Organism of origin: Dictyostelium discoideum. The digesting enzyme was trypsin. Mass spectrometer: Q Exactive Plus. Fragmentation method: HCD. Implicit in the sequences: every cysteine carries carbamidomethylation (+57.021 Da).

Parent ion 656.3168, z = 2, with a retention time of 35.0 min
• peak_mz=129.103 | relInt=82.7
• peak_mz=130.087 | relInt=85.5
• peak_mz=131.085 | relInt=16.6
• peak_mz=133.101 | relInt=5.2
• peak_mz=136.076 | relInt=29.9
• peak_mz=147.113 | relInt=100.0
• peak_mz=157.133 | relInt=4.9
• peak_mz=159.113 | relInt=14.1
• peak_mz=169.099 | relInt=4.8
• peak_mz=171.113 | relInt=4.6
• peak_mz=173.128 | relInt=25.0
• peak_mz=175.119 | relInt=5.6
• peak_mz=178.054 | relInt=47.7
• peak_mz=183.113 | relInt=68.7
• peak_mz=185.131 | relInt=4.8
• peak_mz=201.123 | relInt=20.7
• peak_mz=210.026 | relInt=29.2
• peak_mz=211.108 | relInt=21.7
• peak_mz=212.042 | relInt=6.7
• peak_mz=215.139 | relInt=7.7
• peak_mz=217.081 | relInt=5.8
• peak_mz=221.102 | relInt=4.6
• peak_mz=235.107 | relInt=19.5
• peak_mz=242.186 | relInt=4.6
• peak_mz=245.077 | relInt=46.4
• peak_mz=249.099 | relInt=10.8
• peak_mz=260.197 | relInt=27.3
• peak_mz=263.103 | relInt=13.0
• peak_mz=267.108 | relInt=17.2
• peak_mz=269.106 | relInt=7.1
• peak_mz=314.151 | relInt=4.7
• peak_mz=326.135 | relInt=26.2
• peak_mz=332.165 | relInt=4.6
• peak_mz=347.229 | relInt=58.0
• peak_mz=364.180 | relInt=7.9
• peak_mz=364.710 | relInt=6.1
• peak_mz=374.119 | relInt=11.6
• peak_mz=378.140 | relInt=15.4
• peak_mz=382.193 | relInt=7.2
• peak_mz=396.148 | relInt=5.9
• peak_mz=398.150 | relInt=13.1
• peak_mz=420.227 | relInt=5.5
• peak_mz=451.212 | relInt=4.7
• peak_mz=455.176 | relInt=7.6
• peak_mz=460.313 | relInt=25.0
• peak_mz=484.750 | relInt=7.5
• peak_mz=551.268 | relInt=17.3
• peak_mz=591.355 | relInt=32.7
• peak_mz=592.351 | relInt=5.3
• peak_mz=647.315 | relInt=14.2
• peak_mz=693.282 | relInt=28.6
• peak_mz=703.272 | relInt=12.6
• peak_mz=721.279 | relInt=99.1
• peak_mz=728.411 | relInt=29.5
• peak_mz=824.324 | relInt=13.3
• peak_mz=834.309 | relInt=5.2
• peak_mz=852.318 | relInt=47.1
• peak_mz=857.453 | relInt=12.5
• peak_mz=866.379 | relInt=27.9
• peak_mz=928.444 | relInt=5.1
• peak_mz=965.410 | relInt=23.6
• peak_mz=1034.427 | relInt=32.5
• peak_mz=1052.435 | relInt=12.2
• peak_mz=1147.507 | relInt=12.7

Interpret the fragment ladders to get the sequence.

Precursor record: m/z 656.3168 | charge 2+ | neutral mass 1310.619 Da.

y ladder from the C-terminus, baseline water + proton = 19.018:
y1 147.113: +128.095 = K
y2 260.197: +113.084 = L/I
y3 347.229: +87.032 = S
y4 460.313: +113.084 = L/I
y5 591.355: +131.042 = M
y6 728.411: +137.056 = H
y7 857.453: +129.042 = E
Last y ion to whole peptide (MH+): 454.17 = a gap that this step does not resolve

b ladder, read from the N-terminal end, beginning with a proton (1.007):
b 211.108: +210.101 = a gap that this step does not resolve
b 326.135: +115.027 = D
b 455.176: +129.041 = E
b 721.279: +266.103 = perhaps E + H (order unknown)
b 852.318: +131.039 = M
b 965.410: +113.092 = L/I
b 1052.435: +87.025 = S
Taking water and the last b ion from MH+ leaves 241.18 = perhaps K + L/I (order unknown)

What the steps support is {210.101}DEEHMLSLK; they leave the rest open. L is written for L/I.

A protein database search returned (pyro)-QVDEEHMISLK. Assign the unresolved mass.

Gap 210.101 -> (pyro)-QV (210.100)
Its calculated mass is 1310.618 Da, and the precursor gives 1310.619.

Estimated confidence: 99%
Annotated peaks:
129.103,y1-H2O
130.087,y1-NH3
147.113,y1
173.128,int IS-CO
183.113,a2
201.123,int IS
211.108,b2
217.081,int DE-CO
242.186,y2-H2O
245.077,int DE
249.099,int EH-H2O
260.197,y2
267.108,int EH
269.106,int HM
314.151,int MIS-H2O
326.135,b3
332.165,int MIS
347.229,y3
364.710,y6++
374.119,int DEE
382.193,int HMI
398.150,int EHM
420.227,y7-H2O++
455.176,b4
460.313,y4
484.750,y8-H2O++
551.268,y9++
591.355,y5
647.315,precursor-H2O++
693.282,a6
703.272,b6-H2O
721.279,b6
728.411,y6
824.324,a7
834.309,b7-H2O
852.318,b7
857.453,y7
965.410,b8
1034.427,b9-H2O
1052.435,b9
1147.507,b10-H2O